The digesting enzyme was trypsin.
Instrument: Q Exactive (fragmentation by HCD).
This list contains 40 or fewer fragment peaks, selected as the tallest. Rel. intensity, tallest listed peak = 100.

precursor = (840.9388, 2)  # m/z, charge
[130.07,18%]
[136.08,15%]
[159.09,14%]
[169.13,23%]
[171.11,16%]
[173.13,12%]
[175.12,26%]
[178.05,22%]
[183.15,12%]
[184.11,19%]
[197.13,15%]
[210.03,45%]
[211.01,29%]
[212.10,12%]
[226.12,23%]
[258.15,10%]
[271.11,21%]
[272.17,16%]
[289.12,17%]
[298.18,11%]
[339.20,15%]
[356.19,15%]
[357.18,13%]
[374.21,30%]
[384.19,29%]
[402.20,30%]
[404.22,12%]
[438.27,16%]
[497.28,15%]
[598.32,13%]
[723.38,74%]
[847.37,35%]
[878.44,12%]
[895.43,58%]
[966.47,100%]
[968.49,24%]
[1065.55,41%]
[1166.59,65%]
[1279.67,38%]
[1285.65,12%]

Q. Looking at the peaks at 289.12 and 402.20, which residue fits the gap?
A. Observed 113.08, residue mass 113.08, matched to leucine or isoleucine (L/I).

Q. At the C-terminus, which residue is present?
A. The residue is arginine (R).

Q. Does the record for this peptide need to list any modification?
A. Modifications to report: none.

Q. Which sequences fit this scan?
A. SGSGLLTVAGDGSYQLR
Match confidence: near certain
Next best: nothing close

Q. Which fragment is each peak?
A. 175.12 [y1]; 723.38 [y6]; 895.43 [y8]; 966.47 [y9]; 1065.55 [y10]; 1166.59 [y11]; 1279.67 [y12]; 289.12 [b4]; 402.20 [b5]; 271.11 [b4-H2O]; 384.19 [b5-H2O]; 497.28 [b6-H2O]; 598.32 [b7-H2O]; 374.21 [a5]; 171.11 [internal-GL]; 258.15 [internal-SGL]; 136.08 [imm(Y)]